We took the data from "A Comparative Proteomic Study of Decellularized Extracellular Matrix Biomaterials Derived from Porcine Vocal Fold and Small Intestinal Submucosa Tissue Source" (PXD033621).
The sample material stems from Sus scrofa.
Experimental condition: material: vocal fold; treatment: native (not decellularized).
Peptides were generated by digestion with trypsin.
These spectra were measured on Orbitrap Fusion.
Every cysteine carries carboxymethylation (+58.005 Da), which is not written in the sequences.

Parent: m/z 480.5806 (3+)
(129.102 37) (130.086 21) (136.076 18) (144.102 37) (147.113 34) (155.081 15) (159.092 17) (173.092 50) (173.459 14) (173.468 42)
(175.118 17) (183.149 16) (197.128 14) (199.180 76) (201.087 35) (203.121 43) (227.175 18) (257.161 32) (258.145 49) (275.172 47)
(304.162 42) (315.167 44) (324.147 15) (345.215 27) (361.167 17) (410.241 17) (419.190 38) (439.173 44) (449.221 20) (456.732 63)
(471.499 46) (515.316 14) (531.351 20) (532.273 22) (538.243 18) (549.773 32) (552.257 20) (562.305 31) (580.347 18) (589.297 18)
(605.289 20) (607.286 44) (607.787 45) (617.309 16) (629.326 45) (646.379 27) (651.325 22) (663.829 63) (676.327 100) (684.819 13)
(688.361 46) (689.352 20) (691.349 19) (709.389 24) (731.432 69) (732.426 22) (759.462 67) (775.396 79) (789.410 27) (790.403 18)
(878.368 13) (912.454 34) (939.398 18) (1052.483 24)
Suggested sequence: ILDWHVANTDQK (confident)
Mods: none; Molecular formula: C64H98N18O20; Calculated mass: 1438.7205 Da; Explained intensity: 43%; Neutral mass: 1438.720 Da; Order taken from the database: N8-D10
Peak labels:
y1-H2O 129.102
y1-NH3 130.086
y1 147.113
imm W 159.092
a2 199.180
b2 227.175
y2-H2O 257.161
y2-NH3 258.145
y2 275.172
int DWH 439.173
y8 2+ 456.732
int DWHV 538.243
y9 2+ 549.773
int LDWH 552.257
y5 605.289
y10 2+ 607.286
y10 2+ isotope 607.787
y11 2+ 663.829
y6 676.327
y7 775.396
y8 912.454